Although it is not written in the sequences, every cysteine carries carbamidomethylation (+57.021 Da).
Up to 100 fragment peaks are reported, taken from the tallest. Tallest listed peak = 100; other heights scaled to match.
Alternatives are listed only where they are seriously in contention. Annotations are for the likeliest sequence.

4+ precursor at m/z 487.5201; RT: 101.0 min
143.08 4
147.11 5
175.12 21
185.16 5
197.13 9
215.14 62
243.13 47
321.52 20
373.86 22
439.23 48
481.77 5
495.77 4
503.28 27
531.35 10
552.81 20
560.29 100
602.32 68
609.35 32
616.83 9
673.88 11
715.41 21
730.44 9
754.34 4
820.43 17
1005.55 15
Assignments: 175.12 -> y1 +R; 602.32 -> y5; 715.41 -> y6 +I; 820.43 -> b7; 439.23 -> b8++ +G; 495.77 -> b9++ +I; 560.29 -> b10++ +E; 373.86 -> b10+++; 616.83 -> b11++ +I; 143.08 -> int. AA; 215.14 -> int. IE-CO; 243.13 -> int. IE
Proposed peptide: RRNNAAHGIEIIGEQLR [fairly confident, 90%]
Modifications: none
Chemical formula: C81H139N31O25
Monoisotopic mass: 1946.0558 Da
Explained intensity: 71%
Bonds covered: 7 of 16
From protein: Ketol-acid reductoisomerase (NADP(+)) (ilvC, Q88DZ0)
Order taken from the database: R1-H7, G13-L16

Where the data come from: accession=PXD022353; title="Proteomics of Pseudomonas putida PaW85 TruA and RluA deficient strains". The origin of the sample is Pseudomonas putida KT2440. Protease for the digest: trypsin. The instrument was LTQ Orbitrap XL.